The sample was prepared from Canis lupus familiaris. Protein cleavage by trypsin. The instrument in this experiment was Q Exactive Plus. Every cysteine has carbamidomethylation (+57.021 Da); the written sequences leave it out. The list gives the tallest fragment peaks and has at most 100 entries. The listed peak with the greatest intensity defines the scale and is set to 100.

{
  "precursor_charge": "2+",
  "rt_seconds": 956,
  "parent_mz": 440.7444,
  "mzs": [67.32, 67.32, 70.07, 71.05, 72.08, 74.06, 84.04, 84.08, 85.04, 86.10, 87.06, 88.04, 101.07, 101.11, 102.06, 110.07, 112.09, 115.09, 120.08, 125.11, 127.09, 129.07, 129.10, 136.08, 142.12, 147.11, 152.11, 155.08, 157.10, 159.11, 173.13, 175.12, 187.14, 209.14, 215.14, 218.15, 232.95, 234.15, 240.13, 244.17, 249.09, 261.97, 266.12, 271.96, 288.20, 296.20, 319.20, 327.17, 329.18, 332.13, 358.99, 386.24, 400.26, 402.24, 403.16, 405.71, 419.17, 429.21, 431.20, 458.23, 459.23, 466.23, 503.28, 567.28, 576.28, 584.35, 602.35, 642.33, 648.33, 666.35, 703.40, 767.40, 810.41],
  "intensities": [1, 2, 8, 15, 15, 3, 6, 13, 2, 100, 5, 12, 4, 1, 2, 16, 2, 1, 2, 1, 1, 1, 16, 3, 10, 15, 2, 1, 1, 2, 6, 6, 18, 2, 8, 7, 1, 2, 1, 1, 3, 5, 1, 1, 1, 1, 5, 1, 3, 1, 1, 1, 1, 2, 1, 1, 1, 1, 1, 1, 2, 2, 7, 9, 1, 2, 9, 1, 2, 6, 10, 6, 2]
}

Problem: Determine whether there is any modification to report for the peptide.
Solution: Yes. Reportable: oxidation on M5.

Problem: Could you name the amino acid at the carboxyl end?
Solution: K (lysine).

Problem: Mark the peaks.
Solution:
y1: 147.11
y2: 218.15
y3: 319.20
y4: 466.23
y5: 567.28
y6: 666.35
y7: 767.40
b2: 215.14
y1-H2O: 129.10
y4-CH4SO: 402.24
y5-CH4SO: 503.28
y6-CH4SO: 602.35
y6-H2O: 648.33
y7-CH4SO: 703.40
b3-H2O: 296.20
a2: 187.14
internal TM(ox): 249.09
V immonium: 72.08
T immonium: 74.06
K-NH3 immonium: 84.08
L/I immonium: 86.10
K immonium: 101.11

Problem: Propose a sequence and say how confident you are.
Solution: ITVTM(ox)TAK, near certain

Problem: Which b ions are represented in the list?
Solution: b2.

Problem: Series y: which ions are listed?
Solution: y1, y2, y3, y4, y5, y6 and y7.

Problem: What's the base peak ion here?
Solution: m/z 86.10 is assigned as L/I immonium, that is, the immonium ion of leucine or isoleucine.

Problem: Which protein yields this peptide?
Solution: Profilin (PFN1, A0A8C0PGH0), residues 101 to 108.